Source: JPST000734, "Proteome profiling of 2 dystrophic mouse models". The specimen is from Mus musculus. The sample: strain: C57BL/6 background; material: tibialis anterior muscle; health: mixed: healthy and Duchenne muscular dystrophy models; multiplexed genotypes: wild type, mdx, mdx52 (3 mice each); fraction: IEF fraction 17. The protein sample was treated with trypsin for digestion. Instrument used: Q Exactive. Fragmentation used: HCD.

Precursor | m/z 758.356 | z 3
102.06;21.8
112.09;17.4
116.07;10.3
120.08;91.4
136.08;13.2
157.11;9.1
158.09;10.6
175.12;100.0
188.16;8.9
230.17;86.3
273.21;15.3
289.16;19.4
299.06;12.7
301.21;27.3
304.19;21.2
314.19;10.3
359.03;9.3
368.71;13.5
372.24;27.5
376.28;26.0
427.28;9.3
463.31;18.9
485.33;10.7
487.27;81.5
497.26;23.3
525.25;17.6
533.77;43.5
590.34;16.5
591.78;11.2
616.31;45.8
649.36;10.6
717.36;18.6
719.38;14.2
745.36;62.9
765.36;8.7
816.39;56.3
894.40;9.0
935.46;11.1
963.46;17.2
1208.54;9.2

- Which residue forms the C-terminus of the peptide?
  R, that is, arginine.

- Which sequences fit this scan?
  {"[TMT6plex]-AADEEAFEDNSEEYIRR": "99%"}

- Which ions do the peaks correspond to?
  - 102.06: imm E
- 112.09: imm R-17
- 120.08: imm F
- 136.08: imm Y
- 157.11: y1-18
- 158.09: y1-17
- 175.12: y1
- 230.17: tag ion
- 273.21: a1
- 301.21: b1
- 304.19: y4^2
- 314.19: y2-17
- 368.71: y5^2
- 372.24: b2
- 427.28: y3-17
- 487.27: b3
- 525.25: y8-17^2
- 533.77: y8^2
- 590.34: y4-17
- 616.31: b4
- 717.36: a5
- 719.38: y5-17
- 745.36: b5
- 816.39: b6
- 935.46: y7-17
- 963.46: b7

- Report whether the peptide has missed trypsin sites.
  1: after R16.

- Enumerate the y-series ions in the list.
  y1, y4, y5 and y8.